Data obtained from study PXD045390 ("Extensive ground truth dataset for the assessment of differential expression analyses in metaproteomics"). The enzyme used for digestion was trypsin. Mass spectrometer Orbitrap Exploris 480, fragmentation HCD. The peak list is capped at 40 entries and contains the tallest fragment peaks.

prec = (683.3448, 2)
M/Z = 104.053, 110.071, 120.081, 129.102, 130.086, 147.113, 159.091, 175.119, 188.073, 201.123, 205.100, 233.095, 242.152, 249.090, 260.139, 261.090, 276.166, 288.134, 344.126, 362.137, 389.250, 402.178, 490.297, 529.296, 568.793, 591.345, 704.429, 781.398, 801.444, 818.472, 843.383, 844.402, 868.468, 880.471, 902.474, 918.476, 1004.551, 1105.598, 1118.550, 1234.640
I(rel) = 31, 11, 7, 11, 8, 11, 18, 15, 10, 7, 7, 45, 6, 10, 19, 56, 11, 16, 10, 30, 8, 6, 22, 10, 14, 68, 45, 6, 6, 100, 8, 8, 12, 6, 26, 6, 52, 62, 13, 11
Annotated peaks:
ion	m/z
y1 +R	175.12
y2 +T	276.17
y3 +L	389.25
y4 +T	490.30
y5 +T	591.35
y6 +L	704.43
y7 +N	818.47
y8 +W	1004.55
y9 +T	1105.60
y10 +E	1234.64
b2 +ME	261.09
b3 +T	362.14
y7-NH3	801.44
b3-H2O	344.13
a2	233.10
internal TW-CO	260.14
internal TW	288.13
internal TWN	402.18
imm M	104.05
imm W	159.09
Likeliest peptide: METWNLTTLTR [high]
Mods: none | Calculated monoisotopic mass: 1364.6758 Da | Error: -0.6 ppm | Bond coverage: 10 of 10 | Precursor neutral mass: 1364.675 Da | Residues whose order the peaks leave open: none